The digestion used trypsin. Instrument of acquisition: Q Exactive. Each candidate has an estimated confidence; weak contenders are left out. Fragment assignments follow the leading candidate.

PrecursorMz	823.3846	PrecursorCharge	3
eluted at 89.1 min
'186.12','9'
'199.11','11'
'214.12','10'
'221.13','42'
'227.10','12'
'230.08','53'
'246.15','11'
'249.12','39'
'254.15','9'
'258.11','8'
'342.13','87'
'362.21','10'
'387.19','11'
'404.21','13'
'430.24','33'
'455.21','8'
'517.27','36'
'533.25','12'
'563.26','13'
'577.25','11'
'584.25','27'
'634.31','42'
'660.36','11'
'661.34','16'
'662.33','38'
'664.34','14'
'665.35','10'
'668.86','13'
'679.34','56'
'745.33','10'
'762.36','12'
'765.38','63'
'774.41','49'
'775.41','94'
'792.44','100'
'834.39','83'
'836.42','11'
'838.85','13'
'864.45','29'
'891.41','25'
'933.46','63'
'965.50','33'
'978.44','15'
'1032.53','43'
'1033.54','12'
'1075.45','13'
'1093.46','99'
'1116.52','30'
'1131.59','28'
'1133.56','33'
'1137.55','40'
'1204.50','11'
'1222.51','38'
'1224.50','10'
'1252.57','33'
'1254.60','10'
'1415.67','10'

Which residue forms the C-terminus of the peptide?
Lysine, written K.

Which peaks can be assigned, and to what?
792.44: b7
1093.46: y9
775.41: b7-NH3
342.13: int PED
679.34: b6
634.31: y5
1222.51: y10
662.33: b6-NH3
1133.56: b10
1116.52: b10-NH3
584.25: int PEDLE
891.41: y7
661.34: b6-H2O
978.44: y8
838.85: y14++
404.21: y3
1075.45: y9-H2O
563.26: b5-NH3
533.25: y4
762.36: y6
227.10: int PE
387.19: y3-NH3
199.11: int PE-CO
1204.50: y10-H2O
745.33: y6-NH3
455.21: int IPED
258.11: int EQ

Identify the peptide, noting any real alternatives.
QSNLHVIPEDLEN[+0.9840]SEQTEQEK
Conf.: 0.99
Alternatives: none

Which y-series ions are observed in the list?
y3, y4, y5, y6, y7, y8, y9, y10 and y14.

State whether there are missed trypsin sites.
No site was missed.